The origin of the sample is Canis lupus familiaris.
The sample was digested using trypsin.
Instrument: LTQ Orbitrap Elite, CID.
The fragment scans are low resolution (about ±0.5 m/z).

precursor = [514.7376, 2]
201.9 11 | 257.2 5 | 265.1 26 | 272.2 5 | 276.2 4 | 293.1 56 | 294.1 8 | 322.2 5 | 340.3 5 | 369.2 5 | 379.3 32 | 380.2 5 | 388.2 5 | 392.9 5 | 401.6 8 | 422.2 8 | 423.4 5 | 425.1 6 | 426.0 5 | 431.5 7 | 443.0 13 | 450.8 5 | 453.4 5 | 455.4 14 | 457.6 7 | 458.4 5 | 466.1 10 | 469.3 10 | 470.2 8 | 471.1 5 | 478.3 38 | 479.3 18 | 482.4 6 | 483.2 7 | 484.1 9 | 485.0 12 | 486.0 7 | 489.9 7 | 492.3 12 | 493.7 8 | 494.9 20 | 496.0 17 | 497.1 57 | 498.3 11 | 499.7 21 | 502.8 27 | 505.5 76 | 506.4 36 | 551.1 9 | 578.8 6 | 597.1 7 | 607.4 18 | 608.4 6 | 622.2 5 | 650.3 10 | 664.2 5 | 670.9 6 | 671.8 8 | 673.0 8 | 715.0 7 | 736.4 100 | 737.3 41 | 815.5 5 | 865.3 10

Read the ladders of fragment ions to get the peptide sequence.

Precursor (2+) at m/z 514.7376: neutral mass 1027.461 Da.

The y ions, taken from the C-terminus, build up from water plus a proton (19.018):
y2 322.2: +303.2 = tentatively F + R, or M(+15.99) + R, order unknown
y3 379.3: +57.1 = G
y4 478.3: +99.0 = V
y5 607.4: +129.1 = E
y6 736.4: +129.0 = E
y7 865.3: +128.9 = E
What remains between the final y ion and the whole peptide (MH+)? 163.2 = Y

The b series goes from the N-terminus, and its starting value is a proton (1.007):
b2 293.1: +292.1 = tentatively E + Y, order unknown
b3 422.2: +129.1 = E
b4 551.1: +128.9 = E
b5 650.3: +99.2 = V
From the final b ion to the whole peptide (MH+ minus water): 360.2 = an open gap

These steps get as far as YEEEVG<gap 303.2>, leaving the gaps open.

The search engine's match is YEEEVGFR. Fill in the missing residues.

The gap of 303.2 is FR, calculated 303.170.
Peptide mass: 1027.461 Da (calculated).

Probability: 99%
Assigned peaks:
265.1,a2
293.1,b2
322.2,y2
379.3,y3
380.2,y3 isotope
422.2,b3
478.3,y4
505.5,parent-H2O++
551.1,b4
607.4,y5
608.4,y5 isotope
622.2,a5
650.3,b5
736.4,y6
737.3,y6 isotope
865.3,y7